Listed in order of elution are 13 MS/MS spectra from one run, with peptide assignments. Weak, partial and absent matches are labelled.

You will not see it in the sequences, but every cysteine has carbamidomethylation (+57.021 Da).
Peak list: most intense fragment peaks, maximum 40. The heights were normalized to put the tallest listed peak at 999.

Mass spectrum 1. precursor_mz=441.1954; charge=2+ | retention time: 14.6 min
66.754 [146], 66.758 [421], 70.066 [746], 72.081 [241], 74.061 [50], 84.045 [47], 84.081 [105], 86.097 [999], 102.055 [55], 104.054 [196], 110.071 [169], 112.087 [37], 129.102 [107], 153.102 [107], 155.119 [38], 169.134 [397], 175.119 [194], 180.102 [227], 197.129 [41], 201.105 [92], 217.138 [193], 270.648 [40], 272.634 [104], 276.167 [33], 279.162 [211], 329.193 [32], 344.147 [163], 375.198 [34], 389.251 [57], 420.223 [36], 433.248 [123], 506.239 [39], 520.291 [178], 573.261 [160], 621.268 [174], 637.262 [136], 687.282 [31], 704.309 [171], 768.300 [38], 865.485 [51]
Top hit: LM(+15.99)DMAER (moderate); LMDM(+15.99)AER (very low)
Positional isomers that this scan does not fully resolve.
Peak assignments, assuming the first:
175.12 y1
375.20 y3
506.24 y4
621.27 y5
768.30 y6
197.13 b2-64
84.05 Imm-E-18
86.10 Imm-L/I
102.06 Imm-E
104.05 Imm-M
112.09 Imm-R-17

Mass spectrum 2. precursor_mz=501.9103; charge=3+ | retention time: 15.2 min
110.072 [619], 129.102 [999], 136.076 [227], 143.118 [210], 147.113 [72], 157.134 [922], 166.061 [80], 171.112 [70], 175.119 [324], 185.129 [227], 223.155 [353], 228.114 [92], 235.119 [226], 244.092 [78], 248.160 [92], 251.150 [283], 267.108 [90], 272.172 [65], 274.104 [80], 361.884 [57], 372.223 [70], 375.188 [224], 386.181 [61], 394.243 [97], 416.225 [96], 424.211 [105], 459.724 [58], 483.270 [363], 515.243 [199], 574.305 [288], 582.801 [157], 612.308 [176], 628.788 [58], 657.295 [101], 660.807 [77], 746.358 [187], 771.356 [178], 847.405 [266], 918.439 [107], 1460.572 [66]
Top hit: ALTGDQATGDHYVR (high)
Peak assignments:
175.12 y1
574.31 y4
746.36 y6
847.41 y7
424.21 y7^2+
918.44 y8
459.72 y8^2+
185.13 b2
515.24 y9-17^2+
157.13 a2
244.09 int DQ
274.10 int TGD
110.07 Imm-H
136.08 Imm-Y

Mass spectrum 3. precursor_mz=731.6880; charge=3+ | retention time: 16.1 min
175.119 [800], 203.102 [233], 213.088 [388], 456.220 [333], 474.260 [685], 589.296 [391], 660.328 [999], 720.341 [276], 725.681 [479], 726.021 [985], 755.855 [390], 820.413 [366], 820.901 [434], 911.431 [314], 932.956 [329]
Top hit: ETVSHLQKETENHADLADR (high)
Peak assignments:
175.12 y1
474.26 y4
589.30 y5
660.33 y6
911.43 y8
456.22 y8^2+
820.41 y14^2+
213.09 b2-18
203.10 a2
725.68 precursor-18^3+
726.02 precursor-17^3+

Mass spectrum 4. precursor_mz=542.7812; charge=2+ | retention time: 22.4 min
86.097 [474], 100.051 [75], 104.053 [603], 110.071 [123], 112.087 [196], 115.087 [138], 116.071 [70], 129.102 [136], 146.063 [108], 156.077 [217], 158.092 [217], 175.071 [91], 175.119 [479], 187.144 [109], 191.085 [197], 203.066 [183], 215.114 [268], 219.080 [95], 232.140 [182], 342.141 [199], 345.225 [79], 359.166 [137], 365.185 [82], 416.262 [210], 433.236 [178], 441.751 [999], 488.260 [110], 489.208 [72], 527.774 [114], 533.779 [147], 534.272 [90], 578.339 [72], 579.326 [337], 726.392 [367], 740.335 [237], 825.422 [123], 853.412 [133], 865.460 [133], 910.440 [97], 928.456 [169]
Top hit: SDRFYAIGR (very high)
Peak assignments:
175.12 y1
232.14 y2
345.23 y3
416.26 y4
579.33 y5
726.39 y6
441.75 y7^2+
203.07 b2
359.17 b3
740.34 b6
853.41 b7
910.44 b8
158.09 y1-17
215.11 y2-17
865.46 y7-17
433.24 y7-17^2+
342.14 b3-17
489.21 b4-17
175.07 a2
825.42 a7
533.78 precursor-18^2+
534.27 precursor-17^2+
86.10 Imm-L/I
112.09 Imm-R-17

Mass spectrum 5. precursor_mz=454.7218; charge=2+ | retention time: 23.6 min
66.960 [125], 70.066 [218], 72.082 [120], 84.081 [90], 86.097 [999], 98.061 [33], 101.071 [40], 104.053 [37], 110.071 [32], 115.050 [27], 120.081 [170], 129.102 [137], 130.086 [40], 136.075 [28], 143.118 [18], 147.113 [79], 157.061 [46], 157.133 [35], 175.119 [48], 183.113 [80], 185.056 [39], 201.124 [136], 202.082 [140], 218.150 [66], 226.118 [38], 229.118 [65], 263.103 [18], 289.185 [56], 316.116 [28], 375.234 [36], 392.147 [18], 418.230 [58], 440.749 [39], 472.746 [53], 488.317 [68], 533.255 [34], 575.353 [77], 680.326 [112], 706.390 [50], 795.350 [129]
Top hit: LDFDEAAK (very high)
Peak assignments:
147.11 y1
218.15 y2
289.19 y3
418.23 y4
533.26 y5
680.33 y6
795.35 y7
229.12 b2
129.10 y1-18
130.09 y1-17
201.12 a2
263.10 int DF
316.12 int DEA
392.15 int FDE
84.08 Imm-K-17
86.10 Imm-L/I
120.08 Imm-F

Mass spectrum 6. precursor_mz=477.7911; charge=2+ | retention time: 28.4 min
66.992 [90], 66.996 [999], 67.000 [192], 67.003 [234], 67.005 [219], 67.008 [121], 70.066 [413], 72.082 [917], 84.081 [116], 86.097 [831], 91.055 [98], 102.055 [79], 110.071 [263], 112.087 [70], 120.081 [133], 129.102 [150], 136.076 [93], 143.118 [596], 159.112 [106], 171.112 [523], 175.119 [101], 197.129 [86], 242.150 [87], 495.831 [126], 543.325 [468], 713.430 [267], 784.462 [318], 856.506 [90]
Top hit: VAAGLGTIPR (high)
Peak assignments:
175.12 y1
543.33 y5
713.43 y7
784.46 y8
171.11 b2
242.15 b3
143.12 a2
70.07 Imm-P
72.08 Imm-V
86.10 Imm-L/I
112.09 Imm-R-17

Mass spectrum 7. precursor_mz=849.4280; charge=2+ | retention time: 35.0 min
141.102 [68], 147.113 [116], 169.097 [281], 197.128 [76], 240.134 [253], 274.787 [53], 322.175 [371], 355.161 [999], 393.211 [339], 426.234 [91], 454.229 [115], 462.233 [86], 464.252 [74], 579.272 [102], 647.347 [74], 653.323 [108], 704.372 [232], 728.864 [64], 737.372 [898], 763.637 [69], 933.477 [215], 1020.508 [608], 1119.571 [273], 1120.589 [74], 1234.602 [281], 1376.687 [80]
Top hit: (-17.03)-QIPAADVSTQGGKWEK (very high)
Peak assignments:
147.11 y1
462.23 y3
647.35 y5
704.37 y6
933.48 y8
1020.51 y9
1119.57 y10
1234.60 y11
653.32 y12^2+
1376.69 y13
737.37 y14^2+
322.18 b3
393.21 b4
464.25 b5
579.27 b6
728.86 y14-17^2+
197.13 a2
141.10 int PA-28
169.10 int PA
240.13 int PAA
355.16 int PAAD
454.23 int PAADV

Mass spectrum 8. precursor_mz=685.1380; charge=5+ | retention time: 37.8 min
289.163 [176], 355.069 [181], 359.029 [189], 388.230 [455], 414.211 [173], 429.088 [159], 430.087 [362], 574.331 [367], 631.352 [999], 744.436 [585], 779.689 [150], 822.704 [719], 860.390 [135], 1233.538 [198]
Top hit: IYHYPDQTGGKERYPCGQGEEIVIGSVVGGR (high)
Peak assignments:
289.16 y3
388.23 y4
574.33 y6
631.35 y7
744.44 y8
414.21 b3
779.69 b20^3+
1233.54 b21^2+
822.70 b21^3+
860.39 b22^3+

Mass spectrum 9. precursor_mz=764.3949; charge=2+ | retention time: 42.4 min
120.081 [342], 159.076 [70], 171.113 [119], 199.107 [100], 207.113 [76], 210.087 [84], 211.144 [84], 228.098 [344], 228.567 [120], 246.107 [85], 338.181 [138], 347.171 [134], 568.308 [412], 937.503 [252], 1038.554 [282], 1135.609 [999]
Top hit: ASSFPTGTSLQIYR (high)
Peak assignments:
338.18 y2
937.50 y8
1038.55 y9
1135.61 y10
568.31 y10^2+
159.08 b2
246.11 b3
228.10 b3-18
171.11 int PT-28
199.11 int PT
120.08 Imm-F

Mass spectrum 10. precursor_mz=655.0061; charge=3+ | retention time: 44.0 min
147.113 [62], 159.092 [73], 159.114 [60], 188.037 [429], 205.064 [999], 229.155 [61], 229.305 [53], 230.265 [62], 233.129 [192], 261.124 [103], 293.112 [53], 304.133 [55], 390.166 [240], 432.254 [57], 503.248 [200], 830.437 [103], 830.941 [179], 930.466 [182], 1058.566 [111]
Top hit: GM(+15.99)VPYEIVKGPTGDAWVK (high)
Peak assignments:
147.11 y1
432.25 y3
930.47 y9
1058.57 y10
830.44 y15^2+
205.06 b2
304.13 b3
229.16 y2-17
233.13 int PY-28
261.12 int PY
293.11 int YE
390.17 int PYE
503.25 int PYEI
159.09 Imm-W
830.94 y15^2+ iso1

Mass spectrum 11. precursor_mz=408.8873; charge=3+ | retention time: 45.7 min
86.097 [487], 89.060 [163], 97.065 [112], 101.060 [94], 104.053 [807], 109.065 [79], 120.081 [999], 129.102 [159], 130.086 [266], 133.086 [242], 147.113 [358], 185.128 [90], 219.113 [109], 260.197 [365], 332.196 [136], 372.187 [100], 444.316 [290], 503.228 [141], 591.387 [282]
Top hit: KQDMMFAILK (very high)
Peak assignments:
147.11 y1
260.20 y2
444.32 y4
591.39 y5
372.19 b3
503.23 b4
129.10 y1-18
130.09 y1-17
120.08 b2-18^2+
185.13 int AI
219.11 int FA
332.20 int FAI
86.10 Imm-L/I
104.05 Imm-M

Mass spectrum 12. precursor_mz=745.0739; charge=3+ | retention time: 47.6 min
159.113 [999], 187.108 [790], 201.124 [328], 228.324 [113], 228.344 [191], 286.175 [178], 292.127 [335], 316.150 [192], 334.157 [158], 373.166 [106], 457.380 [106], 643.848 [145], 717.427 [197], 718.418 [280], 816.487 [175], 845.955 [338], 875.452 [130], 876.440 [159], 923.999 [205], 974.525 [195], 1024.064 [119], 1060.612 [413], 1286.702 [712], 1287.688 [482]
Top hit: SVVTGVGAYLPSKVVTNDDLAK (high)
Peak assignments:
875.45 y8
974.53 y9
1286.70 y12
643.85 y12^2+
845.96 y16^2+
924.00 y18^2+
1024.06 y20^2+
187.11 b2
286.18 b3
201.12 y2-17
159.11 a2
292.13 int GAY

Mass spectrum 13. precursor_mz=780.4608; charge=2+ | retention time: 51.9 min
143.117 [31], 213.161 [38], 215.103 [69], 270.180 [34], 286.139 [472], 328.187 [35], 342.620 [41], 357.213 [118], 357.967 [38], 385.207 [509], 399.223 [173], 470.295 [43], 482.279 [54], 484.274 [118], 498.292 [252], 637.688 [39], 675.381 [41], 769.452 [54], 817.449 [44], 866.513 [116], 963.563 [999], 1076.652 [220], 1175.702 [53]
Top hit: VDAVVLPPPAQALAAK (high)
Peak assignments:
769.45 y8
866.51 y9
963.56 y10
482.28 y10^2+
1076.65 y11
1175.70 y12
215.10 b2
286.14 b3
385.21 b4
484.27 b5
357.21 a4
213.16 int VL
270.18 int AVV

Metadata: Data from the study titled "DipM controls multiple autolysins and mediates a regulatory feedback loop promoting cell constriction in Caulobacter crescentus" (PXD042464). In terms of species, the sample is from Caulobacter vibrioides. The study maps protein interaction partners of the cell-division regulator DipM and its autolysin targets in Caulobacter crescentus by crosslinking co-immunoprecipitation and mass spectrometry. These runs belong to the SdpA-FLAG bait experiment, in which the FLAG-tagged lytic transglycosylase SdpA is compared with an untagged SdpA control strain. The sample: strain: NA1000 derivative; material: cells; extract: anti-FLAG co-immunoprecipitation after formaldehyde crosslinking. Protease used: trypsin. How were the spectra acquired? On Q Exactive Plus, using HCD.